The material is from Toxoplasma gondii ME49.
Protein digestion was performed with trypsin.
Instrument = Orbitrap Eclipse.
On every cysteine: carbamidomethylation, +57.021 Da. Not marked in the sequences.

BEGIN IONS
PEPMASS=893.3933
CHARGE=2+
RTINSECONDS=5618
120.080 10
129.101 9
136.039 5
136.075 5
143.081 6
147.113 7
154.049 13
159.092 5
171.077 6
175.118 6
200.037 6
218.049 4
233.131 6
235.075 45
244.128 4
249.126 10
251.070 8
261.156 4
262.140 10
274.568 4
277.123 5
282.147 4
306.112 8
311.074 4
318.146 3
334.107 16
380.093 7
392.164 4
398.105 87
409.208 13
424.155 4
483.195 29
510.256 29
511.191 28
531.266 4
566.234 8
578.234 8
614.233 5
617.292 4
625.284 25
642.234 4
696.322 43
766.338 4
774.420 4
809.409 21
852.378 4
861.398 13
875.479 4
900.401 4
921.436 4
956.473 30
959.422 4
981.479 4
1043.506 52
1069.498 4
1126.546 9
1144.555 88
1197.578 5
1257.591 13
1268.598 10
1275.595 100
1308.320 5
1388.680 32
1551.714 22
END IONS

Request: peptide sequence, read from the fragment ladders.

In neutral form, the 2+ precursor at m/z 893.3933 has a mass of 1784.772 Da.

y series | from C-terminus | start H2O + H+ (19.018):
y1 147.113: +128.095 = K
y2 262.140: +115.027 = D
y3 409.208: +147.068 = F
y4 510.256: +101.048 = T
y5 625.284: +115.028 = D
y6 696.322: +71.038 = A
y7 809.409: +113.087 = L/I
y8 956.473: +147.064 = F
y9 1043.506: +87.033 = S
y10 1144.555: +101.049 = T
y11 1275.595: +131.040 = M
y12 1388.680: +113.085 = L/I
y13 1551.714: +163.034 = M(+31.99)
Going from the last y ion to the whole peptide (MH+): 234.07 = a gap (could be M(+15.99) + S, in either order)

The b series goes from the N-terminus, and its starting value is a proton (1.007):
b2 235.075: +234.068 = a gap (could be M(+15.99) + S, in either order)
b3 398.105: +163.030 = M(+31.99)
b4 511.191: +113.086 = L/I
b5 642.234: +131.043 = M

Combined: [gap 234.068]M[Dioxidation]LMTSFLADTFDK. These steps give only the mass of each gap. I and L are not distinguished.

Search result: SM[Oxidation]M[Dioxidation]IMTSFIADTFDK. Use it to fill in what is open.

234.068: SM[Oxidation], 234.067 by calculation
Peptide mass: 1784.767 Da (calculated).

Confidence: fairly confident, 90%
Peak labels: 120.080 [F immonium] | 129.101 [y1-H2O] | 147.113 [y1] | 171.077 [b2-CH4SO] | 235.075 [b2] | 244.128 [y2-H2O] | 249.126 [internal TF] | 262.140 [y2] | 277.123 [internal M[Dioxidation]I] | 311.074 [internal M[Oxidation]M[Dioxidation]] | 334.107 [b3-CH4SO] | 380.093 [b3-H2O] | 398.105 [b3] | 409.208 [y3] | 424.155 [internal M[Oxidation]M[Dioxidation]I] | 483.195 [a4] | 510.256 [y4] | 511.191 [b4] | 578.234 [b5-CH4SO] | 614.233 [a5] | 625.284 [y5] | 642.234 [b5] | 696.322 [y6] | 809.409 [y7] | 861.398 [parent-CH4SO 2+] | 956.473 [y8] | 1043.506 [y9] | 1126.546 [y10-H2O] | 1144.555 [y10] | 1257.591 [y11-H2O] | 1275.595 [y11] | 1388.680 [y12] | 1551.714 [y13]